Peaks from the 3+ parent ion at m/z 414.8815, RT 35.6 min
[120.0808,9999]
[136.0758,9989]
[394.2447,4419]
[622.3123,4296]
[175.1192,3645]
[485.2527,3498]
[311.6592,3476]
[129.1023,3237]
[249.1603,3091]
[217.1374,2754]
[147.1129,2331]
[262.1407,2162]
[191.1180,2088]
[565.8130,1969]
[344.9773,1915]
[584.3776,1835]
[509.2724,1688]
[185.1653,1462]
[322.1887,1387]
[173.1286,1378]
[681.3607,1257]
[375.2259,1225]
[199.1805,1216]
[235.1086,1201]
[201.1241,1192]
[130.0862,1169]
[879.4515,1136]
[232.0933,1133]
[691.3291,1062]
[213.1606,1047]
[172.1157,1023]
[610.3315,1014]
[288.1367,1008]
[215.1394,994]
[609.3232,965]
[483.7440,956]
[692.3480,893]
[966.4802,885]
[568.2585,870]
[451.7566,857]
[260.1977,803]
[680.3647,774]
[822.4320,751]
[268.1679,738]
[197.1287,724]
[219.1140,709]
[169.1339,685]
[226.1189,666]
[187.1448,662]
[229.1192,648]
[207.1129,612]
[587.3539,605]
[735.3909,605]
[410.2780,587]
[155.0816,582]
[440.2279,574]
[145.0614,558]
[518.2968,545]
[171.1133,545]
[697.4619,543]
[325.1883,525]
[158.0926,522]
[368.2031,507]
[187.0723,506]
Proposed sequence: YISGSLHYFR - tentative / YISGSIHYFR - tentative
I/L variants: identical fragment masses.
Peaks accounted for (best match): [(175.1192, "y1"), (322.1887, "y2"), (485.2527, "y3"), (622.3123, "y4"), (311.6592, "y4++"), (735.3909, "y5"), (368.2031, "y5++"), (822.4320, "y6"), (879.4515, "y7"), (440.2279, "y7++"), (966.4802, "y8"), (483.7440, "y8++"), (158.0926, "y1-NH3"), (249.1603, "a2"), (145.0614, "internal SG"), (173.1286, "internal IS-CO"), (201.1241, "internal IS"), (232.0933, "internal SGS"), (120.0808, "imm(F)"), (136.0758, "imm(Y)")]

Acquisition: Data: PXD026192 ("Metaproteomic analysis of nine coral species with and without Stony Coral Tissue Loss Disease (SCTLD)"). The proteins were cleaved with trypsin. Source instrument: Orbitrap Fusion Lumos.